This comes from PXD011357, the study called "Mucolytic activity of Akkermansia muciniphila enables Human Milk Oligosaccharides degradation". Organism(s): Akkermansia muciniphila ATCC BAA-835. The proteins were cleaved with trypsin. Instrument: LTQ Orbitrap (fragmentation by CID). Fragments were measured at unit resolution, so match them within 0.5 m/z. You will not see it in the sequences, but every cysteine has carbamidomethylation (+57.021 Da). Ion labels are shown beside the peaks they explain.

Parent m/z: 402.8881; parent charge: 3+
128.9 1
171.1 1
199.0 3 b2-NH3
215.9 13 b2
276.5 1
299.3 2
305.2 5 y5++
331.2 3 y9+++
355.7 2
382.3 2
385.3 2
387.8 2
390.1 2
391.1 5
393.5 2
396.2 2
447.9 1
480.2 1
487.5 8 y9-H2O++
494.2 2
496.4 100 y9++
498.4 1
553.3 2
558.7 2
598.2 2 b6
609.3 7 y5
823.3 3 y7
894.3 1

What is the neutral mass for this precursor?
1205.642 Da, the result of (m/z minus 1.00728) times 3.

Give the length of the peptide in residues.
The peptide is 11 residues long.

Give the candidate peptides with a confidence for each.
TNPALTPEHVK [confident]

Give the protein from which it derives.
Type II and III secretion system protein (Amuc_1098, B2UR39), residues 169 to 179.

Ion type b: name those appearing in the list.
b2 and b6.

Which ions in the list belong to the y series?
y5, y7 and y9.

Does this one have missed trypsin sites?
No missed cleavages.